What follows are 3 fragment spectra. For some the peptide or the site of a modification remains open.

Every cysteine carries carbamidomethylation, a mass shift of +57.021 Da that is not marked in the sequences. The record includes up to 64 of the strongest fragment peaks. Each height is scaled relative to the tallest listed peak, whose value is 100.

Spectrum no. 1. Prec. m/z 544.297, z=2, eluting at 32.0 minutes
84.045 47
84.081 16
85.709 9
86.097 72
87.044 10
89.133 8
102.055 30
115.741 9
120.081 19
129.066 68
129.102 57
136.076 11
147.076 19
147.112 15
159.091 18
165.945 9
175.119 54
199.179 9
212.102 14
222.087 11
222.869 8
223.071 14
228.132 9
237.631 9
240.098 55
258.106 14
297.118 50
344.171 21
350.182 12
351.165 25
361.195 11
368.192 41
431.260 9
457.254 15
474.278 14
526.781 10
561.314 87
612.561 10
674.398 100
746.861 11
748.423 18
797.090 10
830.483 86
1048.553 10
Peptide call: EQGVLSLWR
Match probability: 95%
Elemental formula: C49H78N14O14
Monoisotopic mass: 1086.5822 Da
Bonds covered: 6 of 8
Protein: ADP/ATP translocase (PF3D7_1037300, Q8IJ34)
Location: 67-75
What each peak is:
y5: 674.398
y4: 561.314
y7: 830.483
L/I immonium: 86.097
b2-18: 240.098
y1: 175.119
b3-18: 297.118
E-18 immonium: 84.045
a1: 102.055
y2-17: 344.171
W immonium: 159.091
y3-17: 457.254
y3: 474.278
b2: 258.106
y2: 361.195

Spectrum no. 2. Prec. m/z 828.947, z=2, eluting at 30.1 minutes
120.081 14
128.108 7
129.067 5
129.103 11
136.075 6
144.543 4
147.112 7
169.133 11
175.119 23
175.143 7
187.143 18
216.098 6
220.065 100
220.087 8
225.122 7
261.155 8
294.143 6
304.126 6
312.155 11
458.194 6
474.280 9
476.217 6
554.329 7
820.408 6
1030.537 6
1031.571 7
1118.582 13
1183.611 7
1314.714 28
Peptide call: no peptide assigned

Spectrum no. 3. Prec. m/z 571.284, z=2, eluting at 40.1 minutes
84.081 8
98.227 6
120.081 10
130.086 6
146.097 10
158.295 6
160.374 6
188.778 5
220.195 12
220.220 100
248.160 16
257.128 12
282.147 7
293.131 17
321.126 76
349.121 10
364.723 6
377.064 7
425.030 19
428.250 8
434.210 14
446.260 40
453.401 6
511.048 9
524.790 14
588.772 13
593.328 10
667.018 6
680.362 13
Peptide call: no confident match

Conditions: Sample source (organism): Plasmodium falciparum 3D7. Experimental condition: material: asexual blood-stage parasites (saponin-isolated); genotype: PfCullin-2-cDDHA knock-in (HA-tagged); treatment: bait PfCullin-2-HA; extract: anti-HA immunoprecipitate. Protein digestion was performed with trypsin. Which instrument and fragmentation? Q Exactive HF and HCD.